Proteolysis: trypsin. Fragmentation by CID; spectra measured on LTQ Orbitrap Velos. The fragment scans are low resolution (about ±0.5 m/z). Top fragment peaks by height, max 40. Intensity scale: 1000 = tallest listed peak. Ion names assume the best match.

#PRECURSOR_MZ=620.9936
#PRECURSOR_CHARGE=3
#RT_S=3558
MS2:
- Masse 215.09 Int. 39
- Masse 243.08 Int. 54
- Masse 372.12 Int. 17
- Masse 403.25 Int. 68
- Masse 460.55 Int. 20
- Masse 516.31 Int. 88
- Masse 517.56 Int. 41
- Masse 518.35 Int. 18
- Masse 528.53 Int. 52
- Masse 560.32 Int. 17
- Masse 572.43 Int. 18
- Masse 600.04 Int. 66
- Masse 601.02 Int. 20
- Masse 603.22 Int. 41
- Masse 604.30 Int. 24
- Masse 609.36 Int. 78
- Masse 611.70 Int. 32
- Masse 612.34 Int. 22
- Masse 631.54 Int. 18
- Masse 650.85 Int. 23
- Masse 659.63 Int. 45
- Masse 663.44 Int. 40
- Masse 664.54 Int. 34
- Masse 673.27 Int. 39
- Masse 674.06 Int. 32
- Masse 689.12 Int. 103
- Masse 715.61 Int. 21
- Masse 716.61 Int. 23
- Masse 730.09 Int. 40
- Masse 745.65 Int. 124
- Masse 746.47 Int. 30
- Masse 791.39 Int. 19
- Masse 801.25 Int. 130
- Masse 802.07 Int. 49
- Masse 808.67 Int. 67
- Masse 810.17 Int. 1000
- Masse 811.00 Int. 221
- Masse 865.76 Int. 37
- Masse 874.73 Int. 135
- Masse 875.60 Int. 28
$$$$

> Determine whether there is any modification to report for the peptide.
No, none to report.

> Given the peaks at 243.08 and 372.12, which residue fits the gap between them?
Gap 129.04: glutamate (E), residue mass 129.04.

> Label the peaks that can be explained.
403.25 -> y3 +VER, 516.31 -> y4 +L, 663.44 -> y5 +F, 791.39 -> y6 +Q, 460.55 -> y7++ +K, 689.12 -> y11++, 745.65 -> y12++ +L, 810.17 -> y13++ +E, 874.73 -> y14++ +E, 243.08 -> b2 +LE, 372.12 -> b3 +E, 673.27 -> b11++, 730.09 -> b12++ +L, 215.09 -> a2, 801.25 -> y13-H2O++ or y13-NH3++

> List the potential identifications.
* LEELDNIDKQFLVER (confidence 99%)